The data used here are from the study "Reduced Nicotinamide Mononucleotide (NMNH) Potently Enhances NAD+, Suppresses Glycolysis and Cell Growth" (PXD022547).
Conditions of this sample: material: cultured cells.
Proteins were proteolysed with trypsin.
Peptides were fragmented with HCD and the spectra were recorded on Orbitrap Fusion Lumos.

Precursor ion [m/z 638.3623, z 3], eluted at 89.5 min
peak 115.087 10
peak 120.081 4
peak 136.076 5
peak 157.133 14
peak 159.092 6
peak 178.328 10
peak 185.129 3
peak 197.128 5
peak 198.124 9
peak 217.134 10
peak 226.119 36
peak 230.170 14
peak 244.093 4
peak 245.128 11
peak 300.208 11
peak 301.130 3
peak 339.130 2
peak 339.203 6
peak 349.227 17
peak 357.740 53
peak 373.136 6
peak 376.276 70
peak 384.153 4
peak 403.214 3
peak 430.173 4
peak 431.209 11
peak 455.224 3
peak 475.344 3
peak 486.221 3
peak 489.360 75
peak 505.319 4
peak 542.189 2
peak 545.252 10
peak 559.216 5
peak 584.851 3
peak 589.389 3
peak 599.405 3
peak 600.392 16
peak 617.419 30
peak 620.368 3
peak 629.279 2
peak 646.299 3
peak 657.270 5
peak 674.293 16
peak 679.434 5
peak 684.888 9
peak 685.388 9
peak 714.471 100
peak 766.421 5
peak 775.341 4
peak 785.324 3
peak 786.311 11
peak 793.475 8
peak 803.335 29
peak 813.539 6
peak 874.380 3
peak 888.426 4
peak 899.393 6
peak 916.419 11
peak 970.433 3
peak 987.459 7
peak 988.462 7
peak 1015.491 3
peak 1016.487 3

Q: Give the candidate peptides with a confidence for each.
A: ALPFWNEEIVPQIK[+229.1629]
Match probability: 99%

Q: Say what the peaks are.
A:
mz,ion
714.471,y4
489.360,y2
376.276,y1
357.740,y4++
226.119,int. PQ
617.419,y3
803.335,int. PFWNEE
349.227,y4-NH3++
600.392,y3-NH3
674.293,int. PFWNE
230.170,intact tag
157.133,a2
245.128,int. PF
431.209,int. PFW
217.134,int. PF-CO
545.252,int. PFWN
198.124,int. PQ-CO
988.462,b8 isotope
987.459,b8
373.136,int. NEE
813.539,y5
339.203,int. PQI
159.092,immonium W
197.128,int. VP
559.216,int. WNEE
120.081,immonium F
430.173,int. WNE
244.093,int. NE
970.433,b8-NH3
486.221,int. NEEI
301.130,int. WN
185.129,b2
599.405,y3-H2O

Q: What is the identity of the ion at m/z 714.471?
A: That peak, m/z 714.471, is y4: the last 4 residues (PQIK), charge 1+.

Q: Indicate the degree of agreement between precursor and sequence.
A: The mass error is -0.6 ppm, as the calculated m/z is 638.3627.

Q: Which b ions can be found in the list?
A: b2 and b8.